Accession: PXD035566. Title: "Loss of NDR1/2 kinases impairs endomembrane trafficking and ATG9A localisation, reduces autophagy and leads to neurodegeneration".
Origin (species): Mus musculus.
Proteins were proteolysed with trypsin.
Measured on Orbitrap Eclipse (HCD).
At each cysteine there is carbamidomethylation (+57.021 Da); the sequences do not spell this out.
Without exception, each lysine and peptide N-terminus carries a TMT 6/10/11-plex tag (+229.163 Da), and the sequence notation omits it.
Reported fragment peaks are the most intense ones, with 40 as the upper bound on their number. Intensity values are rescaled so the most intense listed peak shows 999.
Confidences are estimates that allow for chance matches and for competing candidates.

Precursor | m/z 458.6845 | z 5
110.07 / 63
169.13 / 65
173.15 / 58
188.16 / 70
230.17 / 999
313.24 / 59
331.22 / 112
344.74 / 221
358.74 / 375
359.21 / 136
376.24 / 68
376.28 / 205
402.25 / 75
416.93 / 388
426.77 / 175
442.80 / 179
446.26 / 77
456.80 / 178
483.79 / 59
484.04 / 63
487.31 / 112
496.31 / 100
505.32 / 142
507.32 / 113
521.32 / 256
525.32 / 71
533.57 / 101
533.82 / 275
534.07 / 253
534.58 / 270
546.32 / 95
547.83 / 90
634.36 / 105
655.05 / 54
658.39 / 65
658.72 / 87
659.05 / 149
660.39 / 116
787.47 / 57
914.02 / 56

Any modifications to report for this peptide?
None to report.

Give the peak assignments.
intact tag	230.17
a1	331.22
b2++	358.74
b1	359.21
y1	376.28
y6+++	416.93
b4++	456.80
y2-H2O	487.31
y4++	496.31
y2	505.32
b5++	521.32
y9+++	525.32
y3	634.36
y9++	787.47

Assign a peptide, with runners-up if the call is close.
EKPVETRKEEK (prob. 0.99)

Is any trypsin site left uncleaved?
2 (after R7 and K8).